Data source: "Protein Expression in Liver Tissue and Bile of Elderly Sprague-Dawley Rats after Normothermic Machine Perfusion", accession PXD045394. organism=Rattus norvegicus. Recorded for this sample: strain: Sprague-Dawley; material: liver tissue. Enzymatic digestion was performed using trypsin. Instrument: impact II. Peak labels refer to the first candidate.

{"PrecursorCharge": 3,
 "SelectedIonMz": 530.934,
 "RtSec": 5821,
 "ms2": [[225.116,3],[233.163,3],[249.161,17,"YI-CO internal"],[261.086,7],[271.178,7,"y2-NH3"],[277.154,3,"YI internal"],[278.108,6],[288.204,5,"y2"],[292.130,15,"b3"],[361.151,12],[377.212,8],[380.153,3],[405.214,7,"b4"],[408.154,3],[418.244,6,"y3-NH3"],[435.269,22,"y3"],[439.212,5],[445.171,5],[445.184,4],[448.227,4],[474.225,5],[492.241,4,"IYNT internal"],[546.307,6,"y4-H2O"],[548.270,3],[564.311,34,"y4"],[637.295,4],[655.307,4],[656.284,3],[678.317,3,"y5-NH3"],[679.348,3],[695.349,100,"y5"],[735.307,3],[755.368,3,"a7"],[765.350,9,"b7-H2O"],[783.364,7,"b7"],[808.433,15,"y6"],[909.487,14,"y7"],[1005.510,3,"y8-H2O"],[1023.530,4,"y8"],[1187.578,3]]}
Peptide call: GAYIYNTLMEFIR [very high]
Modified residues: none
Calculated monoisotopic mass: 1589.7912 Da
Backbone bonds with an ion: 9 of 12
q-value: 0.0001
Measured neutral mass: 1589.780 Da
Residues whose order the peaks leave open: G1-Y3, I12-R13